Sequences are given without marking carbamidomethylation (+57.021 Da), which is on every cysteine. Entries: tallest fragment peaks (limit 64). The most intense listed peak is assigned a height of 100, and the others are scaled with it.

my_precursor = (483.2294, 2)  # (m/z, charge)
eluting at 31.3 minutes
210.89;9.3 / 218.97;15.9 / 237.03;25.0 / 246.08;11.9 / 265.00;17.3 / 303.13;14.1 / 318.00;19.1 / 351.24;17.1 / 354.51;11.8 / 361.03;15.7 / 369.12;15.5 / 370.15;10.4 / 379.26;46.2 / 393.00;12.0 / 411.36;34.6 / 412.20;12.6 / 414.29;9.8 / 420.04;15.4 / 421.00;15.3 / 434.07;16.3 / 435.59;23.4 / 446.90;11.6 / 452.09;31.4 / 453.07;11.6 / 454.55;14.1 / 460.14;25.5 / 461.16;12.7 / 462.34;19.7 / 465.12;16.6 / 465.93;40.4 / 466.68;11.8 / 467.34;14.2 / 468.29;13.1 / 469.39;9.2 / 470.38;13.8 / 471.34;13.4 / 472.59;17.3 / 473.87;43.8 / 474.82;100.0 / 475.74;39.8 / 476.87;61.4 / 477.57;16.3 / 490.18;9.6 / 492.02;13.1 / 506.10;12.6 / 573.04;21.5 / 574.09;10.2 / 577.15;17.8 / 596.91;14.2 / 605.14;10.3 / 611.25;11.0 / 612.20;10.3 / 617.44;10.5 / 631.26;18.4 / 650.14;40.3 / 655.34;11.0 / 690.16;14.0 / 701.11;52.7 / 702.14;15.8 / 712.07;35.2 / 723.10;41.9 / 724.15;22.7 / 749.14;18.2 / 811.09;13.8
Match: GPVDYMGAR, probability 99%
Mods: none
Calculated mass: 964.4437 Da
Precursor error: +0.6 ppm
Bond coverage: 5 of 8
Measured neutral mass: 964.444 Da
Residues whose order the peaks leave open: G1-V3, A8-R9
Annotated peaks:
246.08  y2
303.13  y3
434.07  y4
712.07  y6
369.12  b4
351.24  b4-H2O
473.87  precursor-H2O++

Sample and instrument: Protein cleavage by trypsin. Fragmentation used: CID. MS2 resolution: low (0.5 m/z tolerance).